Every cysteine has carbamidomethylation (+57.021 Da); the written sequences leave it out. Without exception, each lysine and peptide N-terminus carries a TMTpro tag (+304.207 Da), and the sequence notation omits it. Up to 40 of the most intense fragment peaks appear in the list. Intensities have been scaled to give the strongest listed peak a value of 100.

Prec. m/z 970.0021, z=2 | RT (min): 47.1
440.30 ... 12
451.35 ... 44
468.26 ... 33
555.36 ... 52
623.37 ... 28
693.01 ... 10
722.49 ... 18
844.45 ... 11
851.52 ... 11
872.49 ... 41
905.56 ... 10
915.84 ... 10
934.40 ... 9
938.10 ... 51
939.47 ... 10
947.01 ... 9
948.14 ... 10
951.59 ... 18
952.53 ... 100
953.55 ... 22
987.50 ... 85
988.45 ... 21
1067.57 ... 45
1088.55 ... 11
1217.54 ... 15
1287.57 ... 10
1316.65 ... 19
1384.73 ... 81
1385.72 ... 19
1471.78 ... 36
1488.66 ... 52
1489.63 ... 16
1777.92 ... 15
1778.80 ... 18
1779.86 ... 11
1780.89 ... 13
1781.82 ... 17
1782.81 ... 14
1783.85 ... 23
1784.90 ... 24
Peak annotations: y1 at 451.35, y3 at 623.37, y4 at 722.49, y5 at 851.52, y6 at 952.53, y7 at 1067.57, y9 at 1287.57, y10 at 1384.73, y10++ at 693.01, y11 at 1471.78, b1 at 468.26, b2 at 555.36, b5 at 872.49, b6 at 987.50, b7 at 1088.55, b8 at 1217.54, b9 at 1316.65, b11 at 1488.66, a1 at 440.30, a5 at 844.45, y6 isotope at 953.55, b6 isotope at 988.45, y10 isotope at 1385.72, b11 isotope at 1489.63
Leading candidate: YSPGYN(+0.98)TEVGDK (99%)
Mods: deamidation on N6 | Formula: C74[13C]14H133N15[15N]4O29 | Calculated monoisotopic mass: 1937.9868 Da | Precursor error: +1.5 ppm | Explained intensity: 75% | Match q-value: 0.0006 | From protein: NADH dehydrogenase [ubiquinone] 1 alpha subcomplex subunit 10, mitochondrial (NDUFA10, O95299) | Residues: 339-350 | Species: Homo sapiens | Precursor neutral mass: 1937.990 Da | Residues whose order the peaks leave open: G4-Y5, G10-D11

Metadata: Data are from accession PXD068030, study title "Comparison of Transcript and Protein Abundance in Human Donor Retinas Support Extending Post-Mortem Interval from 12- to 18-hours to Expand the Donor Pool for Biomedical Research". The specimen is from Homo sapiens. The sample: material: retina (macular punch inferior to fovea); mixed in multiplex: post-mortem interval 12 h and 18 h, 7 donors; fraction: high pH fraction 21% acetonitrile. Protease for the digest: trypsin. Acquisition details: instrument Orbitrap Eclipse, fragmentation CID. Low-resolution MS/MS; allow 0.5 m/z on fragment masses.